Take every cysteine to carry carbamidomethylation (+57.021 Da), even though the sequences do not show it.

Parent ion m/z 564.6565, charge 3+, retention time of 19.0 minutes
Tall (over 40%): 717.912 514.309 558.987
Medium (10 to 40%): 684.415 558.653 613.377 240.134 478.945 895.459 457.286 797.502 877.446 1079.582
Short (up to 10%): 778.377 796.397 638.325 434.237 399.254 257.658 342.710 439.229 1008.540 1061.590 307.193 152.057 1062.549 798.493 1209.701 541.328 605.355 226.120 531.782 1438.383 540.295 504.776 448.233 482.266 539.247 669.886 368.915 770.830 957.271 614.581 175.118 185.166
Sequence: EKPQQGQVLAVGPGKR [high, 99%]
Formula: C73H126N24O22; Precursor error: -0.1 ppm; Explained intensity: 91%; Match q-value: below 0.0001; Organism: Ferrimicrobium acidiphilum; Neutral mass: 1690.948 Da; Stretches of unproven order: E1-K2, P3-Q4, G6-Q7, P13-K15
Explained peaks: y14^2 = 717.912, y5 = 514.309, precursor-NH3^3 = 558.987, y7 = 684.415, precursor-H2O^3 = 558.653, y6 = 613.377, b2-H2O = 240.134, y14^3 = 478.945, b8 = 895.459, y4 = 457.286, y8 = 797.502, b8-H2O = 877.446, b10 = 1079.582, b7-H2O = 778.377, b7 = 796.397, internal PQQGQV = 638.325, y8^2 = 399.254, y5^2 = 257.658, y7^2 = 342.710, b8-H2O^2 = 439.229, b9 = 1008.540, y6^2 = 307.193, b10-NH3 = 1062.549, y12 = 1209.701, y11^2 = 541.328, y12^2 = 605.355, internal PQ = 226.120, b10-NH3^2 = 531.782, b10^2 = 540.295, b9^2 = 504.776, b8^2 = 448.233, y1 = 175.118

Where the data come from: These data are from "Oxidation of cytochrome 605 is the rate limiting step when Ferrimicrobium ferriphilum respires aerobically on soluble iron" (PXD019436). The sample analysed here came from Ferrimicrobium acidiphilum DSM 19497. Recorded for this sample: strain: DSM 19497; material: cells. The protease used was trypsin. Measured on Orbitrap Fusion (HCD).